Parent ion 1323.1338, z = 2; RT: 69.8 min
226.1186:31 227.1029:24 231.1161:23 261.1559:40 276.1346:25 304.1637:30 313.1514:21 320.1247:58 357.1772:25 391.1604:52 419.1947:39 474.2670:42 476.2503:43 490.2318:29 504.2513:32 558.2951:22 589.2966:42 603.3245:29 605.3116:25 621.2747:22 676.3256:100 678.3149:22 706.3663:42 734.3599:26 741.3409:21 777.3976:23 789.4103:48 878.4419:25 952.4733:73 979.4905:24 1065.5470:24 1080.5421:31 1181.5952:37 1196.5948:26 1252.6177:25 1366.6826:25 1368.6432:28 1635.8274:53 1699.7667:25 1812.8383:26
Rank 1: ALDGFVMVLTDDGDMIYISDNVNK (very high, 99%)
Monoisotopic mass: 2644.2401 Da; Precursor error: +4.9 ppm; Matched intensity: 57%; Bond coverage: 15 of 23; From protein: Hypoxia-inducible factor 1-alpha (HIF1A, Q16665); Residues: 95-118; Measured neutral mass: 2644.253 Da
Peak assignments: 231.1161 -> VM internal | 261.1559 -> y2 | 304.1637 -> GFV internal | 320.1247 -> DGF internal | 357.1772 -> b4 | 419.1947 -> DGFV internal | 474.2670 -> y4 | 476.2503 -> a5 | 504.2513 -> b5 | 589.2966 -> y5 | 603.3245 -> b6 | 676.3256 -> y6 | 734.3599 -> b7 | 789.4103 -> y7 | 952.4733 -> y8 | 1065.5470 -> y9 | 1196.5948 -> y10 | 1368.6432 -> y12 | 1699.7667 -> y15 | 1812.8383 -> y16

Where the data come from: The sample originates from Homo sapiens. Sample details: material: in vitro kinase reaction (recombinant GST-HIF1a); treatment: kinase: PLK1 T210D (active). Digestion of the proteins employed trypsin. Instrument = Q Exactive; fragmentation = HCD.